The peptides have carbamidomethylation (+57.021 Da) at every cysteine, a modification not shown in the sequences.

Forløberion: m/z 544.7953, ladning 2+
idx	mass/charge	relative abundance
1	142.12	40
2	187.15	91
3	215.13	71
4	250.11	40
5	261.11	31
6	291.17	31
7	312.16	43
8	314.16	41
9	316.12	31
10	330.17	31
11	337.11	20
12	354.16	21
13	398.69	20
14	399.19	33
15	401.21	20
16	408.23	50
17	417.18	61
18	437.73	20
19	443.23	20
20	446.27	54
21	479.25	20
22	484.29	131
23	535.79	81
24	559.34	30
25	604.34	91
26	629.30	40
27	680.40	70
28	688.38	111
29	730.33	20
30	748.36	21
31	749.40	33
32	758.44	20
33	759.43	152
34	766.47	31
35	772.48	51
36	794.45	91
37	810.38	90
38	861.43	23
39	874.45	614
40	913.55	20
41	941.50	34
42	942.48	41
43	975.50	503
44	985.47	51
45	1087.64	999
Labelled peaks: 446.27 [y_4]; 559.34 [y_5]; 688.38 [y_6]; 759.43 [y_7]; 874.45 [y_8]; 437.73 [y_8^2]; 975.50 [y_9]; 330.17 [b_3]; 401.21 [b_4]; 942.48 [b_9]; 479.25 [y_9-18^2]; 187.15 [a_2]; 535.79 [parent-18^2]
Call: ITDAELEAVK (0.99)
Modified residues: none
Molecular formula: C47H81N11O18
Cleavages seen: 7 of 9
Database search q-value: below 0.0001
Source protein: Solute carrier family 12 member 1 (Slc12a1, P55014)
Protein's organism: Mus musculus
Stretches of unproven order: E7-V9

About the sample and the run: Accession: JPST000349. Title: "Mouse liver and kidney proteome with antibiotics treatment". The material is from Mus musculus. The study asks how dysbiosis (altered gut flora, for example after antibiotic treatment) changes protein levels in mouse liver and kidney, focusing on drug-metabolizing enzymes and transporters relevant to pharmacokinetics. The sample: material: kidney. Protein digestion was performed with trypsin. Run on TripleTOF 5600.